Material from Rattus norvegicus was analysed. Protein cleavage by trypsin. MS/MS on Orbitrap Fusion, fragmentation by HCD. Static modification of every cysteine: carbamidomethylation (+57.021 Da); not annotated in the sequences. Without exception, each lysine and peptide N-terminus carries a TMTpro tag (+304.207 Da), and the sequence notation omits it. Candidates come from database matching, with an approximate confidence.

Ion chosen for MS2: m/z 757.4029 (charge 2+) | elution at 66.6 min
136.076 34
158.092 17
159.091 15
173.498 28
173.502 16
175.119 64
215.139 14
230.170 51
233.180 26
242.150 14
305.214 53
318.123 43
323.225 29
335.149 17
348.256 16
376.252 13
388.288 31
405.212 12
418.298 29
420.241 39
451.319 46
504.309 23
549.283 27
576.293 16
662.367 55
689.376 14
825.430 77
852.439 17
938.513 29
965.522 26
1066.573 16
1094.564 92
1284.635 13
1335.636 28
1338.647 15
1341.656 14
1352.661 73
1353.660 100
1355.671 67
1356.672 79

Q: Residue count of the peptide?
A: The peptide is 9 residues long.

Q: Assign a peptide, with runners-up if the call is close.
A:
1) DELYIQLCR 0.99

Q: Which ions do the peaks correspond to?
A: immonium Y at 136.076, y1-17 at 158.092, y1 at 175.119, int. IQ at 242.150, tag ion at 305.214, y2-17 at 318.123, y2 at 335.149, int. YIQ at 405.212, b1 at 420.241, b2 at 549.283, y4 at 576.293, b3 at 662.367, y5 at 689.376, b4 at 825.430, y6 at 852.439, b5 at 938.513, y7 at 965.522, b6 at 1066.573, y8 at 1094.564

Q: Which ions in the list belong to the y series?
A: y1, y2, y4, y5, y6, y7 and y8.

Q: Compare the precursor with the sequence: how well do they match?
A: Using the theoretical m/z of 757.4038, one obtains an error of -1.2 ppm.

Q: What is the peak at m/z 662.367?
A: m/z 662.367 is b3: the first 3 residues (DEL), charge 1+.

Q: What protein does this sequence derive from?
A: Rho GTPase-activating protein 39 (Arhgap39, A6HSD4), residues 777 to 785.